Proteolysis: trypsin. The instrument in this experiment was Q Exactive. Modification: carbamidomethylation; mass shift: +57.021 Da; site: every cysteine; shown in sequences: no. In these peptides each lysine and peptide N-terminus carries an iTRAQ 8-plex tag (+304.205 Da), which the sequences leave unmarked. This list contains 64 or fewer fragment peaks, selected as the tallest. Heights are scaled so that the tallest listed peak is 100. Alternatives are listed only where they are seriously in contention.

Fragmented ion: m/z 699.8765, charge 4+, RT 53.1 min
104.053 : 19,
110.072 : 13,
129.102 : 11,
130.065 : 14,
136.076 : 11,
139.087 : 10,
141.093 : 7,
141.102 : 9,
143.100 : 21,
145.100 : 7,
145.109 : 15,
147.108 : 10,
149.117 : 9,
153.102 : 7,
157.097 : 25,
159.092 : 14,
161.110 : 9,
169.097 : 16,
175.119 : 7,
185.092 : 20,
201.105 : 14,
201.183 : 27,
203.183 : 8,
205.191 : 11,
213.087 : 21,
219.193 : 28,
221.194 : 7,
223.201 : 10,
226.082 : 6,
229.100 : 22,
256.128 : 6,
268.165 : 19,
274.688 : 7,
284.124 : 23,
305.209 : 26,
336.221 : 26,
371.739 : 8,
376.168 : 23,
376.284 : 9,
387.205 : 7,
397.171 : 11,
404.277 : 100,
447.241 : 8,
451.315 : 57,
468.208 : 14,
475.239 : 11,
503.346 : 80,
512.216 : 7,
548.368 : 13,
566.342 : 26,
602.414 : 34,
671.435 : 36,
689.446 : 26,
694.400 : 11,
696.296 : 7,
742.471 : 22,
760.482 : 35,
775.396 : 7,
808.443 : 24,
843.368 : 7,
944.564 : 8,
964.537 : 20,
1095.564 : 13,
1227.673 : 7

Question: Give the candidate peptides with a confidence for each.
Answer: VVVSAPSPDAPMFVMGVNQDK, 99%

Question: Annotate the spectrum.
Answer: 404.277 -> b1; 503.346 -> b2; 451.315 -> y1; 671.435 -> b4-H2O; 760.482 -> b5; 602.414 -> b3; 566.342 -> y2; 689.446 -> b4; 305.209 -> cleaved tag; 157.097 -> GV internal; 808.443 -> y4; 284.124 -> PDA internal; 376.168 -> PMF internal; 742.471 -> b5-H2O; 229.100 -> PM internal; 213.087 -> PD internal; 964.537 -> y6; 185.092 -> PS internal; 104.053 -> immonium M; 169.097 -> AP internal; 201.105 -> PM-CO internal; 468.208 -> PSPDA internal; 1095.564 -> y7; 397.171 -> PSPD internal; 694.400 -> y3; 129.102 -> GV-CO internal; 376.284 -> a1; 141.102 -> AP-CO internal; 944.564 -> b7; 512.216 -> PDAPM internal; 1227.673 -> b10; 387.205 -> VMGV internal; 256.128 -> SAP internal